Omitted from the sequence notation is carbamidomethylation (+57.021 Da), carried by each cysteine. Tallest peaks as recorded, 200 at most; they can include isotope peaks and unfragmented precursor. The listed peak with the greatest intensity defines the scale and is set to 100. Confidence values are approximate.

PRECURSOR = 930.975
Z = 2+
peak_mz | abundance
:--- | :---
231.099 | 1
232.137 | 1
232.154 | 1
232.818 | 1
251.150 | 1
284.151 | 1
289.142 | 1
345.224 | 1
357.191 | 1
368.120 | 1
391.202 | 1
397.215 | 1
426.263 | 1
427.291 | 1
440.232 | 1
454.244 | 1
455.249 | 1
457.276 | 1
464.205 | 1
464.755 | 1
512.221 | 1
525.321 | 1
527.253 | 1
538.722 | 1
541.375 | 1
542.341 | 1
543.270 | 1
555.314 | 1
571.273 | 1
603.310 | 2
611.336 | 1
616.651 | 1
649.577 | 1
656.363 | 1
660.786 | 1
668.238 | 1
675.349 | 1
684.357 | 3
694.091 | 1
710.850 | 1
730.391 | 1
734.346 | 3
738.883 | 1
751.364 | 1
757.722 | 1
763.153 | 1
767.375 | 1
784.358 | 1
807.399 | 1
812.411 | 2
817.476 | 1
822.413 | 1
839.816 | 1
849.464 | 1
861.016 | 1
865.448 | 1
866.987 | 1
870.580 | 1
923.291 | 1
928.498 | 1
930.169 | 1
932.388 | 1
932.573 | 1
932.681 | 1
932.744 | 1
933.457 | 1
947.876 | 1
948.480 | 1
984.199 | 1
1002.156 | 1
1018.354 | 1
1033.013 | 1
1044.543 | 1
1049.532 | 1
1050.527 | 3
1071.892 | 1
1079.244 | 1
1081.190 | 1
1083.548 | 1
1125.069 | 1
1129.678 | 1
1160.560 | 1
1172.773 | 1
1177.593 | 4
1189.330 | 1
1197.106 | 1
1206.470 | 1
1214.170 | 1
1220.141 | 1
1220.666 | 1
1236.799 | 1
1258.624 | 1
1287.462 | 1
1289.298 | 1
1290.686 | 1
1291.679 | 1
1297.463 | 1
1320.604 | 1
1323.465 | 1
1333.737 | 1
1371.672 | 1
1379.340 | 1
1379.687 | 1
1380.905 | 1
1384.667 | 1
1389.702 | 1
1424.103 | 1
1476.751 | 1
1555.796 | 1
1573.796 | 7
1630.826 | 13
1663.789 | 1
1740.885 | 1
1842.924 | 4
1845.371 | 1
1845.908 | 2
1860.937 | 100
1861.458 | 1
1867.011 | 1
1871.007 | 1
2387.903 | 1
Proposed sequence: MVGPWIQTK(hib)MEEIGR (40%)
Measured neutral mass: 1859.935 Da
Assigned peaks:
mz,ion
232.137,y2+
345.224,y3+
440.232,internal VGPW
454.244,internal GPWI
571.273,b5+
603.310,y5+
656.363,a6+
684.357,b6+
734.346,y6+
738.883,y11++
807.399,y13-NH3++
812.411,b7+
865.448,y14++
948.480,y7+
1049.532,y8+
1160.560,y9-NH3+
1177.593,y9+
1258.624,b10+
1290.686,y10+
1476.751,y11+
1555.796,y12-H2O+
1573.796,y12+
1630.826,y13+
1860.937,precursor+

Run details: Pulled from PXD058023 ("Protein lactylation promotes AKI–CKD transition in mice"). organism=Mus musculus. Recorded for this sample: material: kidney. Protease used: trypsin. MS used: timsTOF Pro. Processing: isotope clusters collapsed and converted to charge 1; other peaks left as measured.